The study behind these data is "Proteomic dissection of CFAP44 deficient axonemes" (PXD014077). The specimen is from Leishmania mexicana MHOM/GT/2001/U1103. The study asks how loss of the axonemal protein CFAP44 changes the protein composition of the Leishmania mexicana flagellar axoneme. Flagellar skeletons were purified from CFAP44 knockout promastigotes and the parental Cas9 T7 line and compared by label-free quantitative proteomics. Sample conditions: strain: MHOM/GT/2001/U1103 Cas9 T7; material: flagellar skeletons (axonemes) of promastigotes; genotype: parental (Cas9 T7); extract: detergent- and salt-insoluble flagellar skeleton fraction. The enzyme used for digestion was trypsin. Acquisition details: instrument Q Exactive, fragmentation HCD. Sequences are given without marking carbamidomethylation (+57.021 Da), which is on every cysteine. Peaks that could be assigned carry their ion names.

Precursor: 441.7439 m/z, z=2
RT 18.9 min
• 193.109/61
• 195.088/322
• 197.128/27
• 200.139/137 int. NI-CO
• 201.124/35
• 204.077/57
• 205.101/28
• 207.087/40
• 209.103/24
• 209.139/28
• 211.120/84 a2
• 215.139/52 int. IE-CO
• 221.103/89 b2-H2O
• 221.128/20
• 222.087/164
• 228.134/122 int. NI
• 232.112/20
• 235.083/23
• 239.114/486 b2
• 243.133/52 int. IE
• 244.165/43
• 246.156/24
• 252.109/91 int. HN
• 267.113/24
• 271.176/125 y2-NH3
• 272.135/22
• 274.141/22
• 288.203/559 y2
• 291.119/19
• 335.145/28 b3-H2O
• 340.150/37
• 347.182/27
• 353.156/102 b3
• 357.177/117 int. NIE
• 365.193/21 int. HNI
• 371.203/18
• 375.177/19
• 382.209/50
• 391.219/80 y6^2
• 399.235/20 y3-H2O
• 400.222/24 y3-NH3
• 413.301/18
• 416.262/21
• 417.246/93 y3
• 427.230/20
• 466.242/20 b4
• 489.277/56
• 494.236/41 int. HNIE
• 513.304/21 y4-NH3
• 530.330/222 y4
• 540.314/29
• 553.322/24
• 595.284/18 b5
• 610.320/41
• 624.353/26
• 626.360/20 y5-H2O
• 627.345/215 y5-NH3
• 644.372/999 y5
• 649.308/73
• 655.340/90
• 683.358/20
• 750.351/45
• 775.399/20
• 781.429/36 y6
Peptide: THNIEIR
Confidence in the match: 99%
Monoisotopic mass: 881.4719 Da; Mass error: +1.5 ppm; Matched intensity: 70%; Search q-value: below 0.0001; Protein: Dynein heavy chain (LMXM_28_0610, E9AZM2); Species: Leishmania mexicana; Residues whose order the peaks leave open: I6-R7